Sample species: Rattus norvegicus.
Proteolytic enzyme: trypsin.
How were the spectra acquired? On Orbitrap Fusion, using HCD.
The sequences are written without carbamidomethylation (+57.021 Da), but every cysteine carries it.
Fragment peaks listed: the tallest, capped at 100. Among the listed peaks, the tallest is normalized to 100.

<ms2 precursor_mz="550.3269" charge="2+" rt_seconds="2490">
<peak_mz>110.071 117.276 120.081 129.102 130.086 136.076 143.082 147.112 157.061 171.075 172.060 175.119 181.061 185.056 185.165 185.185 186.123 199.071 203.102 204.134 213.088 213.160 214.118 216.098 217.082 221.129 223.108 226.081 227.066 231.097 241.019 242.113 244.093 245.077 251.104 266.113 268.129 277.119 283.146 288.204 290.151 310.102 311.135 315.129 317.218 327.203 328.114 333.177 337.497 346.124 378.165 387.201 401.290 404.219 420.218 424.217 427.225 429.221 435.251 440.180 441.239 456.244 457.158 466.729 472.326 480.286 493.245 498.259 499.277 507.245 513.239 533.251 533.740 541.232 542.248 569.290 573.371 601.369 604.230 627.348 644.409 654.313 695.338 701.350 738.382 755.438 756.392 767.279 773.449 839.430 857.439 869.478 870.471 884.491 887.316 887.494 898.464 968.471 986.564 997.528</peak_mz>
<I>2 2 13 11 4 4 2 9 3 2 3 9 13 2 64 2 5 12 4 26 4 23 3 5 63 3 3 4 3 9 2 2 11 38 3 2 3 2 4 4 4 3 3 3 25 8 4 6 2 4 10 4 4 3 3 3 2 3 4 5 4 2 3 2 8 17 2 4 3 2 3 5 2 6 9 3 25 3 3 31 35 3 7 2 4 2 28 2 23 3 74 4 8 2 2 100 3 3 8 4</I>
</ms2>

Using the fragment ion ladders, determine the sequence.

The uncharged mass of the precursor at m/z 550.3269 (2+) is 1098.639 Da.

From the C-terminus, the y series, with water plus one proton (19.018) as its origin:
y1 175.119: +156.101 = R
y2 288.204: +113.085 = L/I
y3 401.290: +113.086 = L/I
y4 472.326: +71.036 = A
y5 573.371: +101.045 = T
y6 644.409: +71.038 = A
y7 773.449: +129.040 = E
y8 887.494: +114.045 = N
y9 986.564: +99.070 = V
What is left from the last y ion to MH+: 113.08 = L/I

b ions in order from the N-terminus, measured from a proton (1.007):
b2 213.160: +212.153 = a gap that may be L/I + V (this step gives no order)
b3 327.203: +114.043 = N
b4 456.244: +129.041 = E

The matched peptide is LVNEATAIIR, calculated mass 1098.640 Da. Caveat: nothing in these steps tells L from I.

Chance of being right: 99%
Fragment annotation: 175.119 -> y1, 288.204 -> y2, 401.290 -> y3, 472.326 -> y4, 573.371 -> y5, 644.409 -> y6, 773.449 -> y7, 887.494 -> y8, 986.564 -> y9, 213.160 -> b2, 327.203 -> b3, 456.244 -> b4, 755.438 -> y7-H2O, 869.478 -> y8-H2O, 870.471 -> y8-NH3, 435.251 -> y8-H2O++, 185.165 -> a2, 315.129 -> internal NEA
Another precursor seems to contribute: DETEFYLGK, charge 2, m/z 551.26; its peaks: 147.112 -> y1, 204.134 -> y2, 245.077 -> b2, 317.218 -> y3, 346.124 -> b3, 627.348 -> y5, 756.392 -> y6, 857.439 -> y7